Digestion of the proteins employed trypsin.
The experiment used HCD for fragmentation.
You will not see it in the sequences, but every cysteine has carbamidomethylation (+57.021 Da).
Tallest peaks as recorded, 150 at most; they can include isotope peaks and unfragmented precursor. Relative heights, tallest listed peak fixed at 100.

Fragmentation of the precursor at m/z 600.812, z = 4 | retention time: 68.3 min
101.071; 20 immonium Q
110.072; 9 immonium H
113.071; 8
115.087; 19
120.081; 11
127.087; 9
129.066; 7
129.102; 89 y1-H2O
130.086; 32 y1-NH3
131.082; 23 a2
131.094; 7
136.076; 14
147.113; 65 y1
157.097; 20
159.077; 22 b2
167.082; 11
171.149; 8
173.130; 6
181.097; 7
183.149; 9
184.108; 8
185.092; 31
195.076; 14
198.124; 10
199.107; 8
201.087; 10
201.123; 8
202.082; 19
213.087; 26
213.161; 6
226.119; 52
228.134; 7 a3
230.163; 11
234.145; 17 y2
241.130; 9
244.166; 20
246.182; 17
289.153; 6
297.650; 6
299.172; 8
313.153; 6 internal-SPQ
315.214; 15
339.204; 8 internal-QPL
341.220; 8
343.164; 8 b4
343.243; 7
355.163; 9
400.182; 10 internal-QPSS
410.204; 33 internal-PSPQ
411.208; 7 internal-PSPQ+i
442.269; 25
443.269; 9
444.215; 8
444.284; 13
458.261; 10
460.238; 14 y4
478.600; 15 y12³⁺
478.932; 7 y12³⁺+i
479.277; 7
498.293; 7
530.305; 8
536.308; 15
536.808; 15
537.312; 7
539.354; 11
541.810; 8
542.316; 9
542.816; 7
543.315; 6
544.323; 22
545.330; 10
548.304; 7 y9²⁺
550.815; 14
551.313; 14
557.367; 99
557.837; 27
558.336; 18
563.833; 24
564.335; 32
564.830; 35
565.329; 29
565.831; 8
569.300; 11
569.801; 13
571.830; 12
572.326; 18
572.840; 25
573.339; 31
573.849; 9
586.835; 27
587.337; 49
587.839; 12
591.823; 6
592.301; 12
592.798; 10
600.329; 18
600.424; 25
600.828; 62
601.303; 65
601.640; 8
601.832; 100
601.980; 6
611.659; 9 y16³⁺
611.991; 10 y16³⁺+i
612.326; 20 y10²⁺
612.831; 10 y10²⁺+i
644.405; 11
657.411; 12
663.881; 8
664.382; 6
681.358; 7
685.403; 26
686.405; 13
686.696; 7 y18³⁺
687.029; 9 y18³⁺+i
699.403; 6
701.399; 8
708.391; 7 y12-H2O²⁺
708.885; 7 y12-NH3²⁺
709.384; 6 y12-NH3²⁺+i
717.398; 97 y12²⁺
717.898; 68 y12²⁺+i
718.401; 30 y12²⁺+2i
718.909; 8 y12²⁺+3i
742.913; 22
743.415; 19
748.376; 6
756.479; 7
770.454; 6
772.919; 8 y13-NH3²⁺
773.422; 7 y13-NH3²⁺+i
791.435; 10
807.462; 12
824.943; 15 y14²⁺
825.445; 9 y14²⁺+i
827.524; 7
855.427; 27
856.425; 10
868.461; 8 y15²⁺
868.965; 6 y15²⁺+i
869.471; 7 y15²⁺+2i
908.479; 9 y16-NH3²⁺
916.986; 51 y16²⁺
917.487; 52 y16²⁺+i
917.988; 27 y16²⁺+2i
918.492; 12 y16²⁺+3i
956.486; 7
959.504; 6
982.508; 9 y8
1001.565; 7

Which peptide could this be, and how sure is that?
ASPSPQPSSQPLQIHRQTPESK (99%)

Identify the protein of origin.
Echinoderm microtubule-associated protein-like 4 (EML4, Q9HC35), residues 143 to 164.

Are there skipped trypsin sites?
Missed cleavages: 1; C-terminal to R16.

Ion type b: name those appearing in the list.
b2 and b4.

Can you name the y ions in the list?
y1, y2, y4, y8, y9, y10, y12, y14, y15, y16 and y18.